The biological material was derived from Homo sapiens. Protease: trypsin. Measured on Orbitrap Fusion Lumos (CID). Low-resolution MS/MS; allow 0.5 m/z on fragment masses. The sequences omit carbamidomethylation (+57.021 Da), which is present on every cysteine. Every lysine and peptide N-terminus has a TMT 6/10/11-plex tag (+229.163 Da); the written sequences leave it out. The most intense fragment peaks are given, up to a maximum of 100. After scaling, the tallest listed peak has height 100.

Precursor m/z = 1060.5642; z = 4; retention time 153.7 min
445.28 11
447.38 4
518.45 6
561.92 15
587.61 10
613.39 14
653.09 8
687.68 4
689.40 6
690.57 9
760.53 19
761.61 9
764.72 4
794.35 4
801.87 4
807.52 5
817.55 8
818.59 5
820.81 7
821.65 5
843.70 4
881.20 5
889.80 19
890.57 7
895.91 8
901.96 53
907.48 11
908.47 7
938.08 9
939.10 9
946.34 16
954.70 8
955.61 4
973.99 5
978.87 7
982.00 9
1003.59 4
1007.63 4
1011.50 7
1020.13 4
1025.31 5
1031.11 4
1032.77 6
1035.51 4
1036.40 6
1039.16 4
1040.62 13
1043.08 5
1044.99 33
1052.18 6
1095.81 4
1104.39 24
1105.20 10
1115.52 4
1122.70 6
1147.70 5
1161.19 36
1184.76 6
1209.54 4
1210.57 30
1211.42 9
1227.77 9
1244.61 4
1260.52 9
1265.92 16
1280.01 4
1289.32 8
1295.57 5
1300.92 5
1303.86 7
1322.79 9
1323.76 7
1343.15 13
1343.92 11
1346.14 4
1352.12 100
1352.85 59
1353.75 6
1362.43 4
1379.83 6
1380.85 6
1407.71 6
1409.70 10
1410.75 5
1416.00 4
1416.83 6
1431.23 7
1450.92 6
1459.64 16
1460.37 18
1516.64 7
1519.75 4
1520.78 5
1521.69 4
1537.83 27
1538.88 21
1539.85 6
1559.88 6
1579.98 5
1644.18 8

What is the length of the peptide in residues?
35 residues long.

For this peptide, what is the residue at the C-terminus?
It is lysine (K).

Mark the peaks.
447.38  y2 +AK
689.40  y4 +EL
817.55  y5 +Q
954.70  y6 +H
1379.83  y10
690.57  y10++
889.80  y13++ +HNF
946.34  y14++ +I
1104.39  y18++
1210.57  y20++ +VL
1352.12  y23++ +PSV
901.96  y23+++
1416.00  y24++ +Q
1459.64  y25++ +S
1265.92  y33+++
445.28  b2 +SQ
613.39  b4 +PA
760.53  b5 +F
907.48  b6 +M(ox)
1035.51  b7 +Q
1122.70  b8 +S
561.92  b8++
1209.54  b9 +S
1322.79  b10 +L
1409.70  b11 +S
1537.83  b12 +Q
1519.75  b12-H2O
761.61  b5 M+1
818.59  y5 M+1
908.47  b6 M+1
955.61  y6 M+1
1323.76  b10 M+1
1380.85  y10 M+1
1410.75  b11 M+1
1538.88  b12 M+1

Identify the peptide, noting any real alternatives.
SQPAFM(ox)QSSLSQPSVVLSGTAIHNFPTVQHQELAK, firm, 99%